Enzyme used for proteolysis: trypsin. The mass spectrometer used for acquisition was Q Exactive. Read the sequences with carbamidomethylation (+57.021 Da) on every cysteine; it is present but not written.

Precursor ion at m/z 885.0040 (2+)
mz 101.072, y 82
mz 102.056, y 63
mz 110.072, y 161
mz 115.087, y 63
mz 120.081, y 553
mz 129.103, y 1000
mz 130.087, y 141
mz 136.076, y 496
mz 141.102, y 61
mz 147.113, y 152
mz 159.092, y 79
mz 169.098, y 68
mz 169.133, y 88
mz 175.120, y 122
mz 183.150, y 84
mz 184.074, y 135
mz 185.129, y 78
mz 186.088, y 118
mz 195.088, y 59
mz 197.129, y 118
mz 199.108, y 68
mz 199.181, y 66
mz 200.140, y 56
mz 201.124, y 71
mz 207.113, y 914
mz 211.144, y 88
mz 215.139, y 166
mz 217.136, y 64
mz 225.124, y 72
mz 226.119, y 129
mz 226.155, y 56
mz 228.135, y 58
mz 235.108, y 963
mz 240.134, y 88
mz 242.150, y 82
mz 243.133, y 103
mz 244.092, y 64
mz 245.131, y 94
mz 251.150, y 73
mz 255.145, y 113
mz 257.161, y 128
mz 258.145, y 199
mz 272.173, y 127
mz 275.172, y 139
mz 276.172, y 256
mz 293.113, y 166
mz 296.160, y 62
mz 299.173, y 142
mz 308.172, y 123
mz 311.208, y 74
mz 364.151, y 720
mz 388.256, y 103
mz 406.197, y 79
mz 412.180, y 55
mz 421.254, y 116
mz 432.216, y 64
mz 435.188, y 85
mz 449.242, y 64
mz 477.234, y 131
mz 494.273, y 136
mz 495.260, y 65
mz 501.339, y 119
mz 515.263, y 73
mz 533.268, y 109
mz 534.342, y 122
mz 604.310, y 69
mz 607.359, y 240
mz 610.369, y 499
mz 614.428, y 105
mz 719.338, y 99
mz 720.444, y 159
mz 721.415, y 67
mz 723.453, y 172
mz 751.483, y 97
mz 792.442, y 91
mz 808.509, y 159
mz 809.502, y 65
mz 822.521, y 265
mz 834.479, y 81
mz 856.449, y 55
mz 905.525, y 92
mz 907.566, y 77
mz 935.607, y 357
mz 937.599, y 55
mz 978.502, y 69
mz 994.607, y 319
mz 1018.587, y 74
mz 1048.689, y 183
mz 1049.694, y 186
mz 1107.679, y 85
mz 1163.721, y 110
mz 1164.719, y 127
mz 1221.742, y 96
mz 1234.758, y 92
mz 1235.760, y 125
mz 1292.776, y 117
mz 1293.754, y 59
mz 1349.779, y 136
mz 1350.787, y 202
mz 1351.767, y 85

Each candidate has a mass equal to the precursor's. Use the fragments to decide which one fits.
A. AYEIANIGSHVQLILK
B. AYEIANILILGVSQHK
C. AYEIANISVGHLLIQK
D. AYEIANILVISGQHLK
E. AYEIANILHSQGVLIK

Choice C, AYEIANISVGHLLIQK. The number of matched b and y ions is 10 for A, 8 for B, 15 for C, 8 for D and 8 for E.

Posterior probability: 0.99
Assignments: y1-H2O 129.103, b2 235.108, a2 207.113, b3 364.151, imm(Y) 136.076, y9 994.607, y2-NH3 258.145, imm(H) 110.072, y7 808.509, y1 147.113, internal IAN 299.173, y1-NH3 130.087, y2 275.172, b4 477.234, y2-H2O 257.161, internal GHL 308.172, y4 501.339, y12 1292.776, internal GHLL 421.254, y5 614.428, y3 388.256, y6 751.483, y11 1221.742, y10 1107.679, imm(Q) 101.072, internal YEI 406.197, y8 907.566, a4 449.242, imm(E) 102.056